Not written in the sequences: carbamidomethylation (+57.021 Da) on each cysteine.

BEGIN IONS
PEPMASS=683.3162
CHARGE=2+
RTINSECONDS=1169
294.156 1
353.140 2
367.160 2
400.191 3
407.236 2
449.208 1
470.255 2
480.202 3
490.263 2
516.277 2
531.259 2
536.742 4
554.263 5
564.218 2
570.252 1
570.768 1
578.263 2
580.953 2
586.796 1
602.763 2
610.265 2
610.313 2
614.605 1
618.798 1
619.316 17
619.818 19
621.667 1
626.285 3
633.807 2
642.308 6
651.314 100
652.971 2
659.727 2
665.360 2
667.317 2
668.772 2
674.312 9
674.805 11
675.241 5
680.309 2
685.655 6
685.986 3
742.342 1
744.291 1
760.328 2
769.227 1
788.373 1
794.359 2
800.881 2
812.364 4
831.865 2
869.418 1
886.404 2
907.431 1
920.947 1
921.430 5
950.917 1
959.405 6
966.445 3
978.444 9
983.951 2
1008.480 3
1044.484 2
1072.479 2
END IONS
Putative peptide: ENRPEWM[Oxidation]IM[Oxidation]K
Match probability: 99%
Formula: C58H92N16O18S2
Monoisotopic mass: 1364.6217 Da
Error: -2.8 ppm
Matched intensity: 56%
Bonds covered: 7 of 9
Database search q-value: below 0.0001
Order taken from the database: N2-R3, P4-E5
Peak annotations:
y3	407.236
y4	554.263
y7	966.445
y9^2	618.798
b3	400.191
b5	626.285
b6	812.364
b7	959.405
b7^2	480.202
b8	1072.479
b8^2	536.742
b9^2	610.265
y4-CH4SO	490.263
y9-CH4SO^2	586.796
b6-H2O	794.359
b8-CH4SO	1008.480
a8	1044.484
precursor-CH4SO^2	651.314
precursor-H2O^2	674.312
precursor-NH3^2	674.805

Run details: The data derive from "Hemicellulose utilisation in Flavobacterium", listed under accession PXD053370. The sample originates from Flavobacterium sp. F52. The sample: material: whole cells; medium: minimal A medium with glucose. Digestion was done with trypsin. Mass spectrometer used: Orbitrap Fusion.